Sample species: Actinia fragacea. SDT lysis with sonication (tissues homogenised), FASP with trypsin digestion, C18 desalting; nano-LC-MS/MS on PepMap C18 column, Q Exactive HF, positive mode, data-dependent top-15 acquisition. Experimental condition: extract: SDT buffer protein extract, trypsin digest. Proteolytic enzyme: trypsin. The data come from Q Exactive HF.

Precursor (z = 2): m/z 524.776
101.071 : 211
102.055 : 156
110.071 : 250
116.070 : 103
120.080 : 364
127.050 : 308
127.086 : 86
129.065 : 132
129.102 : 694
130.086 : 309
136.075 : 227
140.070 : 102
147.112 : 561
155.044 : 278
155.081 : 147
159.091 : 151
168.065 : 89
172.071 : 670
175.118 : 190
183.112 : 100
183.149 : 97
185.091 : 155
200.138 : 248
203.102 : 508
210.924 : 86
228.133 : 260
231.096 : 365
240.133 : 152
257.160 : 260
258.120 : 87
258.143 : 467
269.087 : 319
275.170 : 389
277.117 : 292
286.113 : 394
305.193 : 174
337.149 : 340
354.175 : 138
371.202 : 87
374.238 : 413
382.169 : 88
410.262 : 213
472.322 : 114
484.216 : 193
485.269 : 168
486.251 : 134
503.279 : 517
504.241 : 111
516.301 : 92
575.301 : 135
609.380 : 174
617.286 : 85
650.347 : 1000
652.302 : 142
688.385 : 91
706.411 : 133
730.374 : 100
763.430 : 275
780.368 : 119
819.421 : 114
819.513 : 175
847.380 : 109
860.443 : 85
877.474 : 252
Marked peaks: 147.112: y1, 275.170: y2, 374.238: y3, 503.279: y4, 650.347: y5, 763.430: y6, 877.474: y7, 172.071: b2, 286.113: b3, 129.102: y1-18, 130.086: y1-17, 257.160: y2-18, 258.143: y2-17, 485.269: y4-18, 486.251: y4-17, 860.443: y7-17, 155.044: b2-17, 269.087: b3-17, 382.169: b4-17, 258.120: a3, 200.138: internal NL-28, 228.133: internal NL, 277.117: internal FE, 504.241: internal NLFE, 101.071: imm(Q), 102.055: imm(E), 120.080: imm(F)
Hits: {"GNNLFEVQK": "very strong, 99%"}
Chemical formula: C46H73N13O15
Theoretical neutral mass: 1047.5349 Da
Cleavages seen: 7 of 8
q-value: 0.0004
Neutral mass: 1047.537 Da
Order taken from the database: G1-N2